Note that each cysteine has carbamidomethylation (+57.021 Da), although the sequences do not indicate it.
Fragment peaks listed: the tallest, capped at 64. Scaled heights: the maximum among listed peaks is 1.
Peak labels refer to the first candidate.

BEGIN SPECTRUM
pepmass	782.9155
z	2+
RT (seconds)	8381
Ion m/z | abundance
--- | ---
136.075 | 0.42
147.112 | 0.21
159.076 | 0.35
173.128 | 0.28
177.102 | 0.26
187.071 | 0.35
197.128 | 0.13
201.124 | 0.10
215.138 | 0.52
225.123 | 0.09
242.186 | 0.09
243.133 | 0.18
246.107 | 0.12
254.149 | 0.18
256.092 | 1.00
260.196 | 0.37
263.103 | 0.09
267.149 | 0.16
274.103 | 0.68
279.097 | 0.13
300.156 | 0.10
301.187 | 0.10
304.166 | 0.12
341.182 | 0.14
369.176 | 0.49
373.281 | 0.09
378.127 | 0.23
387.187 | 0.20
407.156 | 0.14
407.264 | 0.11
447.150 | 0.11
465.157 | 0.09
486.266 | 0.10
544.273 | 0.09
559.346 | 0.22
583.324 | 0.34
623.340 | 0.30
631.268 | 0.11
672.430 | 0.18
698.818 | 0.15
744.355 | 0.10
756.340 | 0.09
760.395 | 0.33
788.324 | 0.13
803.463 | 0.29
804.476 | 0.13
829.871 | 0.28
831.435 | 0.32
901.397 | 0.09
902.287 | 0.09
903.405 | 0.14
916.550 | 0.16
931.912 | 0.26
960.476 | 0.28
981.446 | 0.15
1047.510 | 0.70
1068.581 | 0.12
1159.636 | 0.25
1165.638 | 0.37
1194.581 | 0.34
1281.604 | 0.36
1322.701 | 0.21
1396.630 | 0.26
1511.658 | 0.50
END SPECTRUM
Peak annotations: 260.196 [y2 +KL] | 373.281 [y3 +I] | 559.346 [y5 +GE] | 672.430 [y6 +L] | 803.463 [y7 +M] | 916.550 [y8 +I] | 1159.636 [y10 +DQ] | 1322.701 [y11 +Y] | 243.133 [b2 +EL] | 242.186 [y2-H2O] | 225.123 [b2-H2O] | 631.268 [b5-H2O] | 744.355 [b6-H2O] | 215.138 [a2] | 300.156 [LGE internal] | 407.156 [YDQ internal] | 136.075 [Imm-Y]
First choice: ELYDQIMLGEIKL
Probability: 0.99
Modified residues: none | Elemental formula: C71H117N15O22S | Calculated monoisotopic mass: 1563.8218 Da | Precursor mass error: -3.4 ppm | Explained intensity: 23% | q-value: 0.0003 | Taxon: Homo sapiens | Observed mass: 1563.816 Da
Likely co-fragmented peptide: DASIVGFFDDSFSEAHSEFLK (3+), giving 147.112 [y1] | 187.071 [b2] | 274.103 [b3] | 387.187 [b4] | 407.264 [y3] | 623.340 [y5] | 760.395 [y6] | 831.435 [y7] | 960.476 [y8] | 1047.510 [y9] | 1194.581 [y10] | 1281.604 [y11] | 1396.630 [y12] | 1511.658 [y13]

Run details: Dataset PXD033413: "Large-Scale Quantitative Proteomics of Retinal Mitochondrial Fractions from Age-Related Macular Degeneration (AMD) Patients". Biological source: Homo sapiens. Experimental condition: material: retinal pigment epithelium, organelle-enriched fraction; clinical group: no AMD (Minnesota Grading System stage 1). Digestion: trypsin. Instrument used: Orbitrap Fusion Lumos.